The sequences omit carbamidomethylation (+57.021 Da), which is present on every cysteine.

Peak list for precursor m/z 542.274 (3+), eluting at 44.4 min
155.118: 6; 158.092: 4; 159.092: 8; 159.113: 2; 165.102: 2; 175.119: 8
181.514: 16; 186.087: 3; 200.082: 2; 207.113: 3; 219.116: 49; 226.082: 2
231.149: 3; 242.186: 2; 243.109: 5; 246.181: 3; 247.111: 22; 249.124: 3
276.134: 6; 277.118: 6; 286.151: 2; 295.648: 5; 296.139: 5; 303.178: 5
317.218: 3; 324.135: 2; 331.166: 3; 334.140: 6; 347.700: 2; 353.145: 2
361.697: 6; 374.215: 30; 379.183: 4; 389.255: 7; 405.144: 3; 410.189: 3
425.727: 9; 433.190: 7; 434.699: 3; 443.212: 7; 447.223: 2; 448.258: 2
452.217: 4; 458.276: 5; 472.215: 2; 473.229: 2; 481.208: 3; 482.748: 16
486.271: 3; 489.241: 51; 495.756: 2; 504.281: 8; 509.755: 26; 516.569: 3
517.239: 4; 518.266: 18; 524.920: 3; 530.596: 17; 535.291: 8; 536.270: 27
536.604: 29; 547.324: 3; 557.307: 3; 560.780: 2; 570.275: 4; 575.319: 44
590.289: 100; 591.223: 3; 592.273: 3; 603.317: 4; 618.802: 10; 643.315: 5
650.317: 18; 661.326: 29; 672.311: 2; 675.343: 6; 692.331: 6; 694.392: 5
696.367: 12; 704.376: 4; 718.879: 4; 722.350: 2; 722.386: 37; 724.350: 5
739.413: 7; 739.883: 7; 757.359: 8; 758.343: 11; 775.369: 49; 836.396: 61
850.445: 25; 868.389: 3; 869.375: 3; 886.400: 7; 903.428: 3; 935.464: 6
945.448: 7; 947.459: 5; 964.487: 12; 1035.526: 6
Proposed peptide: KIFDAFQNATDAQR
Assignment confidence: very strong
PTMs: none
Molecular formula: C71H109N21O23
Calculated monoisotopic mass: 1623.8005 Da
Cleavages seen: 12 of 13
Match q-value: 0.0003
Protein match: Mitogen-activated protein kinase (CHLRE_13g607300v5, A0A2K3D1L5)
Location: 44-57
Precursor neutral mass: 1623.800 Da
Peaks accounted for: 158.092 [y1-17], 175.119 [y1], 186.087 [NA internal], 242.186 [b2], 243.109 [QN internal], 276.134 [FQ internal], 286.151 [y2-17], 295.648 [y5(2+)], 303.178 [y2], 331.166 [y6(2+)], 334.140 [FDA internal], 361.697 [b6(2+)], 374.215 [y3], 379.183 [y7-18(2+)], 389.255 [b3], 425.727 [b7(2+)], 443.212 [y8-18(2+)], 447.223 [IFDA internal], 452.217 [y8(2+)], 472.215 [y4-17], 481.208 [FDAF internal], 482.748 [b8(2+)], 486.271 [b4-18], 489.241 [y4], 504.281 [b4], 509.755 [b9-17(2+)], 517.239 [y9-17(2+)], 518.266 [b9(2+)], 536.270 [parent-18(3+)], 536.604 [parent-17(3+)], 547.324 [a5], 557.307 [b5-18], 575.319 [b5], 590.289 [y5], 643.315 [y6-18], 661.326 [y6], 694.392 [a6], 704.376 [b6-18], 722.386 [b6], 757.359 [y7-18], 758.343 [y7-17], 775.369 [y7], 850.445 [b7], 886.400 [y8-17], 903.428 [y8], 947.459 [b8-17], 964.487 [b8], 1035.526 [b9]

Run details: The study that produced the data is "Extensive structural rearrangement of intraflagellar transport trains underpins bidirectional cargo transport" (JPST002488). Source species: Chlamydomonas reinhardtii. Conditions of this sample: strain: CC-4422 (dhc1b-3, mt+); genotype: dhc1b-3 temperature-sensitive dynein-2 heavy chain mutant; material: cilia; treatment: 34 °C for 10 hours, in situ DSSO cross-linking; medium: Tris-acetate-phosphate (TAP); extract: DSSO cross-linked peptides, size exclusion chromatography fraction; fraction: SEC B12. The digesting enzyme was trypsin. The peptides were measured on Orbitrap Eclipse.